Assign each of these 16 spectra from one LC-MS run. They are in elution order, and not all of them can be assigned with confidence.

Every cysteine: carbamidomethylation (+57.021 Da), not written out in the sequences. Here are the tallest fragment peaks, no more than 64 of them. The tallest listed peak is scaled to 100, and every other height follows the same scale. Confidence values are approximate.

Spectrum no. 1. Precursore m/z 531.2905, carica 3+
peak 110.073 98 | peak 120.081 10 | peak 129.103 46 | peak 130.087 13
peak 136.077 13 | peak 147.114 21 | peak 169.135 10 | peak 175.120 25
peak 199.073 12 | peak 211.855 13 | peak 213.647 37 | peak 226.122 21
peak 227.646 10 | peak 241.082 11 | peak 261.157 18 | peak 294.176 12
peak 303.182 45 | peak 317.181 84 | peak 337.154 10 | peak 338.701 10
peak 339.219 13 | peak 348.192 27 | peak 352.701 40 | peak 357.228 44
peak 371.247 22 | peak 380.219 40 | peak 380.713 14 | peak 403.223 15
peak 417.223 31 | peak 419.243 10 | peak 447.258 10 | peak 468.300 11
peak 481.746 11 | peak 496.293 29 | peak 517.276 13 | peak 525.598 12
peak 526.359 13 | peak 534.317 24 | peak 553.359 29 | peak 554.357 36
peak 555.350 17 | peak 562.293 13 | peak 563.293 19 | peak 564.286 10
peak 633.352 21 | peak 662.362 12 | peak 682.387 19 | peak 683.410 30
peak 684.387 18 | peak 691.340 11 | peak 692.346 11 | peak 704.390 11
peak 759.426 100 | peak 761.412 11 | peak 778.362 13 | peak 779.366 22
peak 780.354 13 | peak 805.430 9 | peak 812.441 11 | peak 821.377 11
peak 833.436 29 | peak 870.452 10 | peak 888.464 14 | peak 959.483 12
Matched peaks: y1 175.120 | y3 371.247 | y4 534.317 | y5 662.362 | y6 759.426 | y6^2 380.219 | y7 888.464 | b4 496.293 | b5 633.352 | b5^2 317.181 | b6 704.390 | b6^2 352.701 | b7 833.436 | b7^2 417.223 | y4-17 517.276 | y7-18 870.452 | a4 468.300 | PQ internal 226.122 | PIHA internal 419.243 | immonium H 110.073 | immonium Y 136.077
Top candidate: ERPIHAEPQYPVR
Probability correct: 98%
Modified residues: none; Bonds covered: 8 of 12; Specificity: one end was not made by the enzyme; Order not shown by the fragments: E1-I4, P11-V12

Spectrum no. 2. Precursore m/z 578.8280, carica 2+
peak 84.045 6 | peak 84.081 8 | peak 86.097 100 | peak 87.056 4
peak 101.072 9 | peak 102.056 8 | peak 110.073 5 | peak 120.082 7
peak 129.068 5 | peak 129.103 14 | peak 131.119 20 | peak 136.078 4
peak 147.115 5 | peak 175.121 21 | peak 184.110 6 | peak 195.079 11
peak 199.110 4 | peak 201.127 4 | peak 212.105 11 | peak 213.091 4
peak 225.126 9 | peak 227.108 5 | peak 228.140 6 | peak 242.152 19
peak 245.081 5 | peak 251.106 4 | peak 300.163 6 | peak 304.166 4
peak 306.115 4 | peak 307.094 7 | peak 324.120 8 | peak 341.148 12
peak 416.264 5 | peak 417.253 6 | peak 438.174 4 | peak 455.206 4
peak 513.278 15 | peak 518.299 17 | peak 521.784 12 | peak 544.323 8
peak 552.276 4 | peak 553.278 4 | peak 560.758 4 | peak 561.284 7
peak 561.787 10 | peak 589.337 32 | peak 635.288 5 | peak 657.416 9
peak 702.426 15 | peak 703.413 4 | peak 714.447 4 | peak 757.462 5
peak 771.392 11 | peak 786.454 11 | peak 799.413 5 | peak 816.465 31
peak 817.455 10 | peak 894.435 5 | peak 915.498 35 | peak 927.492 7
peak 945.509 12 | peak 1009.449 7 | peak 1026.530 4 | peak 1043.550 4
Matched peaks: y1 175.121 | y3 416.264 | y4 544.323 | y5 657.416 | y6 786.454 | y7 915.498 | y8 1043.550 | b2 242.152 | y8-17 1026.530 | y8-18^2 513.278 | b2-17 225.126 | immonium E-18 84.045 | immonium L/I 86.097 | immonium Q 101.072 | immonium E 102.056
Top candidate: IQEELQQLR
Probability correct: 99%
Modified residues: none; Bonds covered: 7 of 8; Specificity: one end was not made by the enzyme; Order not shown by the fragments: Q7-L8

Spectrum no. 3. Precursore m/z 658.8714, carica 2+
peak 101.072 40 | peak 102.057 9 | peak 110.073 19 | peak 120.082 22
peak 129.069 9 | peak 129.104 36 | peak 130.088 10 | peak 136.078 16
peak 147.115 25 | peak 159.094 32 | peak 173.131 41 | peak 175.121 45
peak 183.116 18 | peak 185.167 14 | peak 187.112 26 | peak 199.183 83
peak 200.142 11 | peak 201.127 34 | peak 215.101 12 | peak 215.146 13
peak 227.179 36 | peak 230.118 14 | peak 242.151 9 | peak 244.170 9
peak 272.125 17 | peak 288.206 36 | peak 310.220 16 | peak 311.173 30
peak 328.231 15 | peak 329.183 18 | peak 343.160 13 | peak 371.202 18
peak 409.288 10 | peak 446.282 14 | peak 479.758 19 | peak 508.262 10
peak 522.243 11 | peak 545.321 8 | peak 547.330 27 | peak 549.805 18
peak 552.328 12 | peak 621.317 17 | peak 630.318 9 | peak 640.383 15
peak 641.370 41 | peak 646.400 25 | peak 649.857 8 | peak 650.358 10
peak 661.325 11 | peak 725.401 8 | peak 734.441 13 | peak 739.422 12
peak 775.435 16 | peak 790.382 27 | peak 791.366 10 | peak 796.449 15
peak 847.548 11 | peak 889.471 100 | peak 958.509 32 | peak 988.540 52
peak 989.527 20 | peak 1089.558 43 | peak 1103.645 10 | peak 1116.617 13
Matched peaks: y1 175.121 | y2 288.206 | y4 446.282 | y5 547.330 | y6 646.400 | y7 775.435 | y8 889.471 | y9 988.540 | y10 1116.617 | b2 201.127 | b3 329.183 | y10-18^2 549.805 | b2-18 183.116 | b3-18 311.173 | a2 173.131 | precursor-18^2 649.857 | precursor-17^2 650.358 | immonium Q 101.072 | immonium E 102.057
Top candidate: VTQVNEVTGTLR
Probability correct: 99%
Modified residues: none; Bonds covered: 9 of 11; Specificity: one end was not made by the enzyme; Order not shown by the fragments: V1-T2, G9-T10

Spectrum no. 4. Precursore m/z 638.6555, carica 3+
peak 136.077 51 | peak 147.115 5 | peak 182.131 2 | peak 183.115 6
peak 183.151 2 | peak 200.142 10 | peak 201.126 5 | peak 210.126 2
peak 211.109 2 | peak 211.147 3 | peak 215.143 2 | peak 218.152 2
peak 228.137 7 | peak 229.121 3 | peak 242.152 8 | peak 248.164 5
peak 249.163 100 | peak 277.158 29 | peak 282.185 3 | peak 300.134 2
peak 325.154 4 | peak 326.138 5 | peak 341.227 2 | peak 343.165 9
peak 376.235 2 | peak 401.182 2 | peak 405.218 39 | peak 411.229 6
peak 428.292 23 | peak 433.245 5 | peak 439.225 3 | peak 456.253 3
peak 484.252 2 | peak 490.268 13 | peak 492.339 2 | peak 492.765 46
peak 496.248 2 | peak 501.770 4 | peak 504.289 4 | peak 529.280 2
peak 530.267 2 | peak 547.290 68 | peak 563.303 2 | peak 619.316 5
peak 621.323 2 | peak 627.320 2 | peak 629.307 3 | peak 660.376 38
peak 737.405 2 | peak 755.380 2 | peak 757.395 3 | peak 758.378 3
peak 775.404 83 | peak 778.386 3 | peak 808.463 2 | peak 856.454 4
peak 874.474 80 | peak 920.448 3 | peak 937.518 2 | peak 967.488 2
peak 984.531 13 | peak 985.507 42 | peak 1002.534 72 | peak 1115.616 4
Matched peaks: y1 147.115 | y7 808.463 | y8 937.518 | b2 229.121 | b3 343.165 | b2-18 211.109 | b3-18 325.154 | b3-17 326.138 | a2 201.126 | immonium Y 136.077
Top candidate: IDNSQGAYQEAFDISKK
Probability correct: 50%
Not ruled out: something else (confidence 50%)

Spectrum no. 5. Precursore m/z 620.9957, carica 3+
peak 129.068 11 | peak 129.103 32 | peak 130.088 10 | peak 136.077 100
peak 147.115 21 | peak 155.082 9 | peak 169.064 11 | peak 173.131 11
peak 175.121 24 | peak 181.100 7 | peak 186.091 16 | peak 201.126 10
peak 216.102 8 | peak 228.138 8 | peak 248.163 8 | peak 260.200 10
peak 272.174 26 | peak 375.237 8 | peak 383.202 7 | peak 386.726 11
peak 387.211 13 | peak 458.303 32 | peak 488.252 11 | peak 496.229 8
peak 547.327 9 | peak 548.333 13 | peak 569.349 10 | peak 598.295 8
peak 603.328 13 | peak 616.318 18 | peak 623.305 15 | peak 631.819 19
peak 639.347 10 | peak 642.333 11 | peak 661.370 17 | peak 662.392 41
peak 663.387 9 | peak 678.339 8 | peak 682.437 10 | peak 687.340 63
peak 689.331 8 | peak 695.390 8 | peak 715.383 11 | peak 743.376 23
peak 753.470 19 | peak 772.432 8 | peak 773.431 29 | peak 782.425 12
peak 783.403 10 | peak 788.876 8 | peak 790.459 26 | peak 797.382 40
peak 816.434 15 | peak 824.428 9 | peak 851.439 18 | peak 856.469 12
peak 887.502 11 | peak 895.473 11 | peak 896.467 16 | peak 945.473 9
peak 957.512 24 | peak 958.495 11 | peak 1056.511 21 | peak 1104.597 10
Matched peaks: y1 147.115 | y2 248.163 | y6 642.333 | y7 743.376 | y8 856.469 | y9 957.512 | y10 1104.597 | y11^2 603.328 | y1-18 129.103 | y1-17 130.088 | y13-17^2 687.340 | b4-17 383.202
Top candidate: QASLAANTFTITGHAETK
Probability correct: 90%
Modified residues: none; Bonds covered: 8 of 17; Specificity: one end was not made by the enzyme; Order not shown by the fragments: Q1-N7, G13-E16

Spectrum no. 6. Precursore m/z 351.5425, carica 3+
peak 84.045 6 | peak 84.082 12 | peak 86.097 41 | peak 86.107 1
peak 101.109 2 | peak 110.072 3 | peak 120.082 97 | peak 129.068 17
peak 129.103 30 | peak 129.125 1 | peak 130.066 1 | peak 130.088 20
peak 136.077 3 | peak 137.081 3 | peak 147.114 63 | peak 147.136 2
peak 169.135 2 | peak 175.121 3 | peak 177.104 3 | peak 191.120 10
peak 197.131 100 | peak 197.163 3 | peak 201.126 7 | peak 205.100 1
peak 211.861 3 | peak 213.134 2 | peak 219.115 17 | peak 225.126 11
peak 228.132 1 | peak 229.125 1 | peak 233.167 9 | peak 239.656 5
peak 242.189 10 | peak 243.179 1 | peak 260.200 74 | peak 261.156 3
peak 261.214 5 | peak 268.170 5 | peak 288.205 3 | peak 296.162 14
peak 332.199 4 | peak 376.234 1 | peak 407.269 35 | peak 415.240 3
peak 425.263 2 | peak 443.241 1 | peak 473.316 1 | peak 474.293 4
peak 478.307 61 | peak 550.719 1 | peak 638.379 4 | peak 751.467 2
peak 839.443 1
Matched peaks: none
Top candidate: unidentified

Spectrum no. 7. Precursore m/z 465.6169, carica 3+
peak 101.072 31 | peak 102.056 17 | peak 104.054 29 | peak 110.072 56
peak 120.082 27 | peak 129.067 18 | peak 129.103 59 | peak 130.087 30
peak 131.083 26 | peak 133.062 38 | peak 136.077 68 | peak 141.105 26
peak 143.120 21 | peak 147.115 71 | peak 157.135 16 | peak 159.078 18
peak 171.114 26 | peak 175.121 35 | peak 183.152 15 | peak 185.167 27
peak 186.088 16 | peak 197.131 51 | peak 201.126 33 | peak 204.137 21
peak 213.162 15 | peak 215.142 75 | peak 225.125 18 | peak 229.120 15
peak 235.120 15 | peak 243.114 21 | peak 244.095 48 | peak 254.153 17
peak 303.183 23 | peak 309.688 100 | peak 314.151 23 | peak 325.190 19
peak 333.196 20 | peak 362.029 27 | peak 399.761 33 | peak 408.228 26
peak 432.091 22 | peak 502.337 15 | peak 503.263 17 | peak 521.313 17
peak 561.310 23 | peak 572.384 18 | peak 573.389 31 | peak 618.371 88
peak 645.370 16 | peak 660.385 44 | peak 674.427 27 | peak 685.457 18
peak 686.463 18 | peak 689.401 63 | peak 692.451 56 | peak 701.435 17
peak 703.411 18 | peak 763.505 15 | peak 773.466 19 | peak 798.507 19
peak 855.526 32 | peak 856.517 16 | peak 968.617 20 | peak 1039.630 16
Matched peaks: y1 147.115 | y6 692.451 | y9 1039.630 | b2 171.114 | y1-18 129.103 | y1-17 130.087 | a2 143.120 | immonium Q 101.072 | immonium H 110.072 | immonium Y 136.077
Top candidate: LGGQALYPHVLVK
Probability correct: 55%
Not ruled out: something else (confidence 45%)

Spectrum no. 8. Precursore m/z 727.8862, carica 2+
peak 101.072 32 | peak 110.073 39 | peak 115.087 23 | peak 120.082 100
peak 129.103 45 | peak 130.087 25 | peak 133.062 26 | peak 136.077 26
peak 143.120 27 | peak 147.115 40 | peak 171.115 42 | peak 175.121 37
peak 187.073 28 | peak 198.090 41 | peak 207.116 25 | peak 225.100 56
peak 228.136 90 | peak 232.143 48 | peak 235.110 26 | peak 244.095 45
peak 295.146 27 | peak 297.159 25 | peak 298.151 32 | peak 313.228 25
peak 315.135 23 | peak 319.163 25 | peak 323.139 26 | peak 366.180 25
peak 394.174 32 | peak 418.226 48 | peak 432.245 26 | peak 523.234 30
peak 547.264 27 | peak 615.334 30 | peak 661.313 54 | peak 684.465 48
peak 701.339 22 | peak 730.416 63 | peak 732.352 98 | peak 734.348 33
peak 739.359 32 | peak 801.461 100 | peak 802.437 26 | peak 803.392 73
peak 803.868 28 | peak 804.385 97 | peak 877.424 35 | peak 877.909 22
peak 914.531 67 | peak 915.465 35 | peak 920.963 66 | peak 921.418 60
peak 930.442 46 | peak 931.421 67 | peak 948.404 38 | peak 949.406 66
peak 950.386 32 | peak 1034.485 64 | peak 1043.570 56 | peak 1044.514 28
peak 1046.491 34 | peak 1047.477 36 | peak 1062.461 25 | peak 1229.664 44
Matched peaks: y1 147.115 | y3 319.163 | y4 432.245 | y7 730.416 | y8 801.461 | y9 914.531 | y10 1043.570 | b2 187.073 | b3 244.095 | y1-18 129.103 | y1-17 130.087 | b4-18 323.139 | b5-18 394.174 | b10-18 877.424 | immonium Q 101.072
Top candidate: EGGPAEIAGLQIGDK
Probability correct: 99%
Modified residues: none; Bonds covered: 9 of 14; Specificity: one end was not made by the enzyme; Order not shown by the fragments: E1-G2, P4-A5, G9-Q11, G13-D14

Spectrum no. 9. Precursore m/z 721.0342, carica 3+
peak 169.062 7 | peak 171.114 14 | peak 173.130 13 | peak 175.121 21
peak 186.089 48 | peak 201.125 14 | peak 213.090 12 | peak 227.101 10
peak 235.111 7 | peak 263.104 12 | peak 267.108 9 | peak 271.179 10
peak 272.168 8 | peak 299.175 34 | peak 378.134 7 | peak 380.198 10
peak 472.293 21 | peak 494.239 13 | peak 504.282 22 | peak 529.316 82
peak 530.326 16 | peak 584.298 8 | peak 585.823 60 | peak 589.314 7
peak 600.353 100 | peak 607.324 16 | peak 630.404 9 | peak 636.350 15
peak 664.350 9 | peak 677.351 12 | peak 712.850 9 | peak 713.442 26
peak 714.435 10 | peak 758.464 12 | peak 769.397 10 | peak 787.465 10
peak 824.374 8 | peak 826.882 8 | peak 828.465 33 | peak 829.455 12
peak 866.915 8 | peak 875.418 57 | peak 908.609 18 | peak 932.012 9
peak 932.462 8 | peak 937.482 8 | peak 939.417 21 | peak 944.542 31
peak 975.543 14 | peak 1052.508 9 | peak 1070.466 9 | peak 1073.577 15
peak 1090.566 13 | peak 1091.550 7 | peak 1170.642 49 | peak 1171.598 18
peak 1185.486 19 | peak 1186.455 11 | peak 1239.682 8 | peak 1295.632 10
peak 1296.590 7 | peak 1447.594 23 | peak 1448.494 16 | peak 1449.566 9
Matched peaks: y1 175.121 | y5 677.351 | y7 937.482 | y8 1052.508 | y10 1295.632 | y13^2 826.882 | y14^2 875.418 | b2 186.089 | b3 299.175 | y14-17^2 866.915 | b2-17 169.062 | b6-17 607.324 | b10-18 1091.550 | a3 271.179
Top candidate: ANILPDIENEDFIKDCVR
Probability correct: 90%
Modified residues: only the fixed ones; Bonds covered: 9 of 17; Specificity: one end was not made by the enzyme; Order not shown by the fragments: A1-N2, D6-E8, N9-E10, F12-I13, K14-V17

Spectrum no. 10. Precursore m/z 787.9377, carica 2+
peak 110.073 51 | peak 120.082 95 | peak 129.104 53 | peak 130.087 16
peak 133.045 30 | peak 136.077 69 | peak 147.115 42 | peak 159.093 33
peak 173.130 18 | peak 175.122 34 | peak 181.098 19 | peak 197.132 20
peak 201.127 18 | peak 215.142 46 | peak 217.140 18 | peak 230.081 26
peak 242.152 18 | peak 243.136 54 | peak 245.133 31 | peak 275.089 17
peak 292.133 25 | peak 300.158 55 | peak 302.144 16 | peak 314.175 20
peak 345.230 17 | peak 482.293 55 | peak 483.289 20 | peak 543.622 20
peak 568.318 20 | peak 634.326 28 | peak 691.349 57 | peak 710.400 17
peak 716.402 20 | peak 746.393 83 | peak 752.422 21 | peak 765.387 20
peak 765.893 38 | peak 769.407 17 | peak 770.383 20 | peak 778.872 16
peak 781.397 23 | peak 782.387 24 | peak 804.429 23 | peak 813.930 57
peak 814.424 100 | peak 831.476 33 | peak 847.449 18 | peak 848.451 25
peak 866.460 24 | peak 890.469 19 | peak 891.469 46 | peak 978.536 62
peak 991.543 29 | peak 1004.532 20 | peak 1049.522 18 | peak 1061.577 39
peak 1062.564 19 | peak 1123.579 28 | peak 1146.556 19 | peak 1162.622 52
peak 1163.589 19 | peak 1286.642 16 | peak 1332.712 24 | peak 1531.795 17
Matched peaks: y1 147.115 | y5 634.326 | y6 691.349 | y7 804.429 | y8 891.469 | y10 1061.577 | y11 1162.622 | b2 243.136 | b3 300.158 | y1-18 129.104 | y1-17 130.087 | a2 215.142 | immonium F 120.082
Top candidate: IEGLTGLSIGPDFQK
Probability correct: 99%
Modified residues: none; Bonds covered: 9 of 14; Specificity: one end was not made by the enzyme; Order not shown by the fragments: I1-E2, G6-L7, P11-Q14

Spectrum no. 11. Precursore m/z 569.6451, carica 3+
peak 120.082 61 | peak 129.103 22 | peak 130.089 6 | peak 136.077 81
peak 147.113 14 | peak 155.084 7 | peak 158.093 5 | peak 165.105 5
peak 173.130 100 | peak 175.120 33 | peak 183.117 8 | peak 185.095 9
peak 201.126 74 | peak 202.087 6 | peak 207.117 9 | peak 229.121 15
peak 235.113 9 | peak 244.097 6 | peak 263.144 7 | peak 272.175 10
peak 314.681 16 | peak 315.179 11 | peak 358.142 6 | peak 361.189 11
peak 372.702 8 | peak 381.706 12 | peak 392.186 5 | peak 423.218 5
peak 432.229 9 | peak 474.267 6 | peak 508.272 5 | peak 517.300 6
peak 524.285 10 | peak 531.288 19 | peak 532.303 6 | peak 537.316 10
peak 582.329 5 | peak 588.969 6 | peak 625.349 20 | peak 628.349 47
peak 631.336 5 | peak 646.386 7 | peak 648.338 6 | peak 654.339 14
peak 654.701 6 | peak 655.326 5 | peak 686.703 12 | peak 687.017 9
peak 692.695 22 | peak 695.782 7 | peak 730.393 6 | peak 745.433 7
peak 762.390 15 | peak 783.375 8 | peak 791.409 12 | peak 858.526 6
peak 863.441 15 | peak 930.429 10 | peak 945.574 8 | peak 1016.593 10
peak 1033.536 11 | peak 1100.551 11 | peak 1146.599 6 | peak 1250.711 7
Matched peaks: y1 147.113 | y5 646.386 | y6 745.433 | y7 858.526 | y8 945.574 | y9 1016.593 | y10^2 582.329 | y11 1250.711 | b3 358.142 | y1-18 129.103 | y5-18^2 314.681 | y5-17^2 315.179 | immonium F 120.082
Top candidate: NDQVSFASLVEELKK
Probability correct: 95%
Modified residues: none; Bonds covered: 9 of 14; Specificity: one end was not made by the enzyme; Order not shown by the fragments: N1-Q3, E11-K14

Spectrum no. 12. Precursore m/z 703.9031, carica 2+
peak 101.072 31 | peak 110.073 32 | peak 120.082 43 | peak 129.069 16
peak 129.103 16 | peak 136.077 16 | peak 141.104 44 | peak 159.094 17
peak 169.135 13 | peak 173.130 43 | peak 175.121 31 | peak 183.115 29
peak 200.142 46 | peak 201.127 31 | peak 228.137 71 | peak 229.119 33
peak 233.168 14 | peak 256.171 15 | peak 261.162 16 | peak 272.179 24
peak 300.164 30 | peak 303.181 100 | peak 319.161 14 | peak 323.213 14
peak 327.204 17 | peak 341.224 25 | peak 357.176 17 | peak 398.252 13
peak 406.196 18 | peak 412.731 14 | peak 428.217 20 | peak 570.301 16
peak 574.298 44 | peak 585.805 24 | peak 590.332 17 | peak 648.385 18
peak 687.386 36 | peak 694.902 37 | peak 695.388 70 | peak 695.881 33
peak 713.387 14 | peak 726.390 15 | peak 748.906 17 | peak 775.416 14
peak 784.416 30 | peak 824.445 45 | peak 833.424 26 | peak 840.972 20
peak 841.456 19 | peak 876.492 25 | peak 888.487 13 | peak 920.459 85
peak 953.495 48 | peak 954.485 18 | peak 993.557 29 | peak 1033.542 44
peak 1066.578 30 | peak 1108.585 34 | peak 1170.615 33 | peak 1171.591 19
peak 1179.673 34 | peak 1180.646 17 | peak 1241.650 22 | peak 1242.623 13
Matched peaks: y1 175.121 | y5 574.298 | y6 687.386 | y7 824.445 | y7^2 412.731 | y8 953.495 | y9 1066.578 | y10 1179.673 | y10^2 590.332 | b2 228.137 | b3 341.224 | b3-18 323.213 | a1 101.072 | a2 200.142 | precursor-18^2 694.902 | precursor-17^2 695.388 | immonium H 110.073
Top candidate: QVLIEHIGNLDR
Probability correct: 99%
Modified residues: none; Bonds covered: 7 of 11; Specificity: one end was not made by the enzyme; Order not shown by the fragments: Q1-V2, G8-D11

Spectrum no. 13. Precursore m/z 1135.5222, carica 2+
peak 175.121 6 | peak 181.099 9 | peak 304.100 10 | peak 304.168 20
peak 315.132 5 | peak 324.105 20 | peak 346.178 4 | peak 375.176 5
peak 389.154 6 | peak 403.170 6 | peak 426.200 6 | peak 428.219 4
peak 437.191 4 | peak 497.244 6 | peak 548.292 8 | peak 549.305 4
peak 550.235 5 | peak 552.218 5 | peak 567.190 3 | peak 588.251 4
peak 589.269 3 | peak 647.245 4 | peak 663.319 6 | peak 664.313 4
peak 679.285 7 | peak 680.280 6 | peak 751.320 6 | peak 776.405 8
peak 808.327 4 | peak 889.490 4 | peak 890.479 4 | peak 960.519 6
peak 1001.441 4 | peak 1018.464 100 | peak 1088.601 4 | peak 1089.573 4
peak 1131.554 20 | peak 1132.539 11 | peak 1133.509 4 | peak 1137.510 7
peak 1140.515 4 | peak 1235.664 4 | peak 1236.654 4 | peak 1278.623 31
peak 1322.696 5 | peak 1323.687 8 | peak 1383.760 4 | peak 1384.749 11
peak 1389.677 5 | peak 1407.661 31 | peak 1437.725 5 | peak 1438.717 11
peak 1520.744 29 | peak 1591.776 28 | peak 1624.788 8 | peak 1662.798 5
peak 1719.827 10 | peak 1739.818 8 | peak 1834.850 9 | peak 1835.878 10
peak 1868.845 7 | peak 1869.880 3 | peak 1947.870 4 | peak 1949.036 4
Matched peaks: y4 548.292 | y5 663.319 | y6 776.405 | y7 889.490 | y8 960.519 | y9 1088.601 | y10 1235.664 | y11 1322.696 | y12 1437.725 | b3 304.100 | b4 403.170 | b6 647.245 | a4 375.176
Top candidate: N(+0.98)GMVEDWDSFQAILDHTYK
Probability correct: 85%
Not ruled out: something else (confidence 15%)
Modified residues: deamidation on N1; Bonds covered: 12 of 18; Order not shown by the fragments: N1-M3, E5-D6, H16-K19

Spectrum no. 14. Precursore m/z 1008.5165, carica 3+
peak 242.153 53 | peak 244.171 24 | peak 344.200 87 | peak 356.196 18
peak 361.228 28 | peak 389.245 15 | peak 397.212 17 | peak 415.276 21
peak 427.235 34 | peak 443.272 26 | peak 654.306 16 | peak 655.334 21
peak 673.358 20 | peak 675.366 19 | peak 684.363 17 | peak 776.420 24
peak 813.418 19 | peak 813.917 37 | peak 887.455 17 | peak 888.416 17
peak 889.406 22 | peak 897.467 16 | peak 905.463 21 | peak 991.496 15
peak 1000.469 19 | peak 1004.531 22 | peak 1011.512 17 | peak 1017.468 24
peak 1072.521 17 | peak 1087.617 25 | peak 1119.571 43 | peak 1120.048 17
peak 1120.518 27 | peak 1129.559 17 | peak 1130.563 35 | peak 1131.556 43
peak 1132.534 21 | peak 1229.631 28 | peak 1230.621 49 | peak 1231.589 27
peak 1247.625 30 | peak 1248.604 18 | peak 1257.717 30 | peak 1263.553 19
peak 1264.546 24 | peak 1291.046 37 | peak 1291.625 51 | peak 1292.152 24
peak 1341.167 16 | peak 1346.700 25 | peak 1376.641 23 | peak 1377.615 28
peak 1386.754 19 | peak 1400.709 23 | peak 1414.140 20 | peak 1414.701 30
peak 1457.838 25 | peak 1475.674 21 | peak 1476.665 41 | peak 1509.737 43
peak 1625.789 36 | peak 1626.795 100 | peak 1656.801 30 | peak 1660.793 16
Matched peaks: y3 389.245 | y6 675.366 | y7 776.420 | y8 905.463 | y9 1004.531 | y10 1119.571 | y11 1247.625 | y12 1346.700 | y13 1509.737 | y14 1656.801 | y17^2 1011.512 | b3 344.200 | b4 443.272 | b6 673.358 | b11 1230.621 | b12^2 684.363 | y8-18 887.455 | y8-17 888.416 | y11-18 1229.631 | y21-18^2 1231.589 | b6-18 655.334 | a4 415.276
Top candidate: PVFVTEITDDLHFYVQDVETGTQLEK
Probability correct: 99%
Modified residues: none; Bonds covered: 15 of 25; Order not shown by the fragments: P1-F3, T5-E6, I7-D9, D10-L11, G21-Q23, L24-K26

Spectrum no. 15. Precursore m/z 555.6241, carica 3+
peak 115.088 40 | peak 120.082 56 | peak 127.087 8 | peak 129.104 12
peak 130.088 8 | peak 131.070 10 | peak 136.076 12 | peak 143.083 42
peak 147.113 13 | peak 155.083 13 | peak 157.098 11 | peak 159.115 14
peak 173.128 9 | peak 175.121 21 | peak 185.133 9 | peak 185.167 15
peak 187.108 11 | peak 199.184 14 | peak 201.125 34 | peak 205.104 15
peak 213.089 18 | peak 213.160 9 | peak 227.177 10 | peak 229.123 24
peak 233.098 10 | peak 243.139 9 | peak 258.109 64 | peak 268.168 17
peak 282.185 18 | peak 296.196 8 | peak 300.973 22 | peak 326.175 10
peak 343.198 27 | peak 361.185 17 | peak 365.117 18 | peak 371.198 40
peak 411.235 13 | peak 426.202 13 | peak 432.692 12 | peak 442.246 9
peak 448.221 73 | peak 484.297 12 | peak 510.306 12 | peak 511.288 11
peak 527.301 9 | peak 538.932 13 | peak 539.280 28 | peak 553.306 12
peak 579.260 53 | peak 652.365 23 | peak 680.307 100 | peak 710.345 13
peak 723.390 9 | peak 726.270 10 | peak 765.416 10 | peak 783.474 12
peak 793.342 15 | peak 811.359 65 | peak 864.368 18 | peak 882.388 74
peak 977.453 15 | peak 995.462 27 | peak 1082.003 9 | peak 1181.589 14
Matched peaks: y1 175.121 | y3 361.185 | y4 448.221 | y5 579.260 | y6 680.307 | y7 811.359 | y8 882.388 | y9 995.462 | y11 1181.589 | b2 143.083 | b3 258.109 | b4 371.198 | b8 783.474 | y7-18 793.342 | y8-18 864.368 | y8-18^2 432.692 | y9-18 977.453 | b6-18 553.306 | b7-18 652.365 | a2 115.088 | SV-28 internal 159.115 | VL-28 internal 185.167 | SV internal 187.108 | II-28 internal 199.184 | IS internal 201.125 | MT-28 internal 205.104 | VL internal 213.160 | II internal 227.177 | DI internal 229.123 | MT internal 233.098
Top candidate: AADIISVLAMTMSGER
Probability correct: 99%
Modified residues: none; Bonds covered: 12 of 15; Specificity: one end was not made by the enzyme; Order not shown by the fragments: S6-V7, G14-E15

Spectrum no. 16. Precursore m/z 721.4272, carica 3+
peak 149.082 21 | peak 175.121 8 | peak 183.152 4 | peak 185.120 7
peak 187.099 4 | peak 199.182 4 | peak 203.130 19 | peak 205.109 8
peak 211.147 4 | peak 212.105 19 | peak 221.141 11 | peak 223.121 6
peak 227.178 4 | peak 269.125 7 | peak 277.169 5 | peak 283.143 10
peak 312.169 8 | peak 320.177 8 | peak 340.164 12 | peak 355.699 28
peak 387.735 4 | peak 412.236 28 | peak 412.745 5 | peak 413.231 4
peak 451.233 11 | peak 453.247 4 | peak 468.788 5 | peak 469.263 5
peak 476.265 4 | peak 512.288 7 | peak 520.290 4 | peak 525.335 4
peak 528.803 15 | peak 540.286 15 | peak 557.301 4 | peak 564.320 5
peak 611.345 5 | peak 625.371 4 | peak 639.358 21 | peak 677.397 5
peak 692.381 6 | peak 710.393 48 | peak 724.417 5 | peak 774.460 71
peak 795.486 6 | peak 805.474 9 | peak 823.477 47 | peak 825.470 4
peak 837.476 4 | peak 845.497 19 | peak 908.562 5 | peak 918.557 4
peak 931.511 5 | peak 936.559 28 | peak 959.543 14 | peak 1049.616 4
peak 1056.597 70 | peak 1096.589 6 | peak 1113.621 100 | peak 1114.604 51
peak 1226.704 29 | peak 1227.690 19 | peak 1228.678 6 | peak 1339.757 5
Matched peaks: y1 175.121 | y3 451.233 | y4 564.320 | y5 677.397 | y6 774.460 | y6^2 387.735 | y7 845.497 | y8 959.543 | y9 1056.597 | y9^2 528.803 | y10 1113.621 | y11 1226.704 | b7 540.286 | b8 639.358 | b9 710.393 | b10 823.477 | b11 936.559 | y9-17^2 520.290 | y10-17 1096.589 | b9-18 692.381 | b10-18 805.474 | b11-18 918.557 | a7 512.288 | a10 795.486 | a11 908.562 | PL-28 internal 183.152 | LL-28 internal 199.182 | PL internal 211.147 | PN internal 212.105 | LL internal 227.178 | GPN internal 269.125 | PNA internal 283.143 | GPNA internal 340.164
Top candidate: PTGGVGAVALLIGPNAPLIFER
Probability correct: 99%
Modified residues: none; Bonds covered: 14 of 21; Order not shown by the fragments: P1-A7, F20-E21

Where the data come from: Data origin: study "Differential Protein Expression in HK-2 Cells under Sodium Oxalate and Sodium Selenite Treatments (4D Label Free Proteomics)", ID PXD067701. The sample was taken from Homo sapiens. Sample conditions: strain: HK-2; material: cells. The protease here was trypsin. MS/MS on Q Exactive, fragmentation by HCD.